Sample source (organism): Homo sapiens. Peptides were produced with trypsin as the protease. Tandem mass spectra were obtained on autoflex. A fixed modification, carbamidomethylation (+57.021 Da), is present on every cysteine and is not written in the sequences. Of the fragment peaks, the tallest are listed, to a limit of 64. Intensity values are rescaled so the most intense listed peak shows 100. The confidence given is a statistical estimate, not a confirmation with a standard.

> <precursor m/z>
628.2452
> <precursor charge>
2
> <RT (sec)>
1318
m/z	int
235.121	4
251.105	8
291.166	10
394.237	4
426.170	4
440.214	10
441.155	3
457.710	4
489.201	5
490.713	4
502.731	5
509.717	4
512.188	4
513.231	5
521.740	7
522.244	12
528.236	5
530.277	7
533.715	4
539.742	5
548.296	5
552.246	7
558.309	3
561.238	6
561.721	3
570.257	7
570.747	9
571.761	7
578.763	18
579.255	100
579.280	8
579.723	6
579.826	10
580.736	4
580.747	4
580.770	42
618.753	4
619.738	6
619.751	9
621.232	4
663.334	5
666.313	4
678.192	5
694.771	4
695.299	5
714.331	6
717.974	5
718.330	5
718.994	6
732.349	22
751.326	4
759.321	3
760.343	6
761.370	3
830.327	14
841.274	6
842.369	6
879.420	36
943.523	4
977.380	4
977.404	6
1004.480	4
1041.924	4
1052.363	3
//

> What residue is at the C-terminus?
Lysine [K].

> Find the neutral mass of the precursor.
1254.476 Da, the result of (m/z minus 1.00728) times 2.

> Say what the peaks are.
a2	251.105
y3	291.166
b3	426.170
y8-H3PO4^2	440.214
y8^2	489.201
y9-H3PO4^2	521.740
y5	548.296
y9-H2O^2	561.721
parent-H3PO4^2	579.255
parent-NH3^2	619.738
y6	663.334
y7-H3PO4	732.349
y7	830.327
y8-H3PO4	879.420
y8	977.404
b8	1052.363

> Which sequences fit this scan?
DYFS[Phospho]DKESGK
Match probability: 99%

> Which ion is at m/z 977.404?
m/z 977.404 is y8: the last 8 residues (FSDKESGK), charge 1+.

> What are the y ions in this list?
y3, y5, y6, y7 and y8.